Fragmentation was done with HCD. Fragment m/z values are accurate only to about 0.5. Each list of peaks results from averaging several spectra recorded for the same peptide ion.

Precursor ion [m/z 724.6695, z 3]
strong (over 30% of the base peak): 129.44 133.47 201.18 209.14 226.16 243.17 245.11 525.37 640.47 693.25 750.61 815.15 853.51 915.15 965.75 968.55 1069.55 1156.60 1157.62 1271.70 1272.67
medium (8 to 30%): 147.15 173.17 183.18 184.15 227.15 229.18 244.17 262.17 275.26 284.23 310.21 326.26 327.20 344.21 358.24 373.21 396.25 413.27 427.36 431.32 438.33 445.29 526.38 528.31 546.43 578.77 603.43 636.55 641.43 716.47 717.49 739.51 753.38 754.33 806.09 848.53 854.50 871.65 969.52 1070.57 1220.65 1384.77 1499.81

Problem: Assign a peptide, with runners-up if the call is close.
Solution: {"NQTSLEDIDSTDNVDSYKK": "99%"}

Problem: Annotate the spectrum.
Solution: y1 = 147.15; b2-NH3 = 226.16; b2 = 243.17; y2 = 275.26; b3-H2O = 326.26; b3 = 344.21; b4-H2O = 413.27; y7²⁺ = 427.36; b4 = 431.32; y3 = 438.33; y4 = 525.37; y10²⁺ = 578.77; y11²⁺ = 636.55; y5 = 640.47; y5 M+1 = 641.43; y12²⁺ = 693.25; y6 = 739.51; y13²⁺ = 750.61; y14-H2O²⁺ = 806.09; y14²⁺ = 815.15; y7 = 853.51; y7 M+1 = 854.50; y15²⁺ = 871.65; y16²⁺ = 915.15; y17²⁺ = 965.75; y8 = 968.55; y8 M+1 = 969.52; y9 = 1069.55; y9 M+1 = 1070.57; y10 = 1156.60; y10 M+1 = 1157.62; y11 = 1271.70; y11 M+1 = 1272.67; y12 = 1384.77; y13 = 1499.81

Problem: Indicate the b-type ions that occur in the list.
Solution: b2, b3 and b4.

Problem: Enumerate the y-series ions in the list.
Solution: y1, y2, y3, y4, y5, y6, y7, y8, y9, y10, y11, y12, y13, y14, y15, y16 and y17.

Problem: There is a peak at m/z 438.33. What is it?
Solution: m/z 438.33 is assigned as y3, that is, the last 3 residues (YKK), charge 1+.